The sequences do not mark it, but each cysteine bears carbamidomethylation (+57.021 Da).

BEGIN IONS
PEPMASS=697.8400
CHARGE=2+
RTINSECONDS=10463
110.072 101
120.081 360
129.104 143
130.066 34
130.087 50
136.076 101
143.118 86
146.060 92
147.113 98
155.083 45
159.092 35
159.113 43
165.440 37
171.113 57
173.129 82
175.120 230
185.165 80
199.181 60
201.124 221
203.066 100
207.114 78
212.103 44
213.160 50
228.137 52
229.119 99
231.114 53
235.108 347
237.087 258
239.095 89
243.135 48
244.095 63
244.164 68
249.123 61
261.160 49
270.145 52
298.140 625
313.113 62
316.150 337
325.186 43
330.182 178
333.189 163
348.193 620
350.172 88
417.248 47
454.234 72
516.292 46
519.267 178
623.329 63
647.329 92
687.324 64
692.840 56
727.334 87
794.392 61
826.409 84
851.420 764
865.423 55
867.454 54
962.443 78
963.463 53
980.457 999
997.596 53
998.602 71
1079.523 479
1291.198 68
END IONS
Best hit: DSIVQ(+0.98)GFQWGTR
Match probability: 0.99
Other candidates: none
Chemical formula: C62H91N17O20 | Theoretical neutral mass: 1393.6626 Da | Mass error: +2.0 ppm | Share of listed intensity explained: 55% | Organism: Homo sapiens | Observed mass: 1393.665 Da | Residues whose order the peaks leave open: D1-S2, G10-T11
Assignments: 980.457 is y8, 851.420 is y7, 298.140 is b3-H2O, 1079.523 is y9, 120.081 is imm. F, 316.150 is b3, 175.120 is y1, 201.124 is internal-SI, 519.267 is y4, 333.189 is y3, 203.066 is b2, 229.119 is internal-VQ(+0.98), 647.329 is y5, 173.129 is internal-SI-CO, 185.165 is internal-IV-CO, 962.443 is y8-H2O, 794.392 is y6, 213.160 is internal-IV, 159.092 is imm. W

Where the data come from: Sample: Homo sapiens. Peptides were produced with trypsin as the protease. Fragmented by HCD.